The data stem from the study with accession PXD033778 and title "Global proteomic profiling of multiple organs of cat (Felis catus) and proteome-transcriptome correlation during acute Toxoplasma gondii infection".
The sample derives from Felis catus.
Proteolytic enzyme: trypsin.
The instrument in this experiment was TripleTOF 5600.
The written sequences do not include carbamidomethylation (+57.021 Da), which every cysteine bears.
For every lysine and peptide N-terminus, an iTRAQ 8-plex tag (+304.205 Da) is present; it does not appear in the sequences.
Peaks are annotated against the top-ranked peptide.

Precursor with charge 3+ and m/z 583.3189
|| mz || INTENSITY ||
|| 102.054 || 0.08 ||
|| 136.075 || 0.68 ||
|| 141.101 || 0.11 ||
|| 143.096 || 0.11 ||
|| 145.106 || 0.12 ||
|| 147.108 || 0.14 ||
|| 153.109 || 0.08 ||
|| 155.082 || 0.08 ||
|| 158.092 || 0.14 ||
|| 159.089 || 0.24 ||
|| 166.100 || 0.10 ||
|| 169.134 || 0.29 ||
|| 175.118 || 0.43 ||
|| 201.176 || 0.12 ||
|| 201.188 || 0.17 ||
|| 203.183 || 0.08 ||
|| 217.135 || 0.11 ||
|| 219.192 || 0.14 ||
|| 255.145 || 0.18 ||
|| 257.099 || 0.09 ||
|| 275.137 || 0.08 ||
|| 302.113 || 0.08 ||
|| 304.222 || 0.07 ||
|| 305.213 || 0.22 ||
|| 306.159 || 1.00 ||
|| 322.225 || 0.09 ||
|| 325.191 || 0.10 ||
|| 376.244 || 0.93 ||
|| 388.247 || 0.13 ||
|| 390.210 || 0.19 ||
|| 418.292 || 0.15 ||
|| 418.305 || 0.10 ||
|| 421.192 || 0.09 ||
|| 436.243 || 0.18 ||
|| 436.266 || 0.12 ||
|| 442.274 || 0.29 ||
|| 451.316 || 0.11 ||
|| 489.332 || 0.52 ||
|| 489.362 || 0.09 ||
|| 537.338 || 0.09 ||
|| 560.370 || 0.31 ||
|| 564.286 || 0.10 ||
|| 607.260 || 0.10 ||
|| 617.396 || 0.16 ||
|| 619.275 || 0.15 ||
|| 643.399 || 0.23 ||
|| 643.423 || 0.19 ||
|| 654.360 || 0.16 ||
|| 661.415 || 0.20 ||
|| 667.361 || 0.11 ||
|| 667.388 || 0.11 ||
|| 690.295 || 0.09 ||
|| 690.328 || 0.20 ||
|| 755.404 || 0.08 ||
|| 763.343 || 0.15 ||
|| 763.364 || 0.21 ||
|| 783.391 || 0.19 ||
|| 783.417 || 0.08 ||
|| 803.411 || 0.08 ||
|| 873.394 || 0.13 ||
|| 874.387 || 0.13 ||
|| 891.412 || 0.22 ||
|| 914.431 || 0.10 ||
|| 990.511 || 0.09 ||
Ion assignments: 175.118 (y1) | 306.159 (y2) | 421.192 (y3) | 607.260 (y4) | 763.364 (y6) | 891.412 (y7) | 376.244 (b1) | 489.332 (b2) | 560.370 (b3) | 661.415 (b4) | 158.092 (y1-NH3) | 873.394 (y7-H2O) | 874.387 (y7-NH3) | 643.399 (b4-H2O) | 302.113 (int WD) | 159.089 (immonium W) | 305.213 (intact tag)
Peptide candidates: {"AIATPVQGVWDMR": "99%"}
Calculated mass: 1746.9394 Da; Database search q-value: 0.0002; Protein match: Protein argonaute-2 (AGO2, A0ABI7WFL5); Protein positions: 427-439; Stretches of unproven order: P5-V6, G8-V9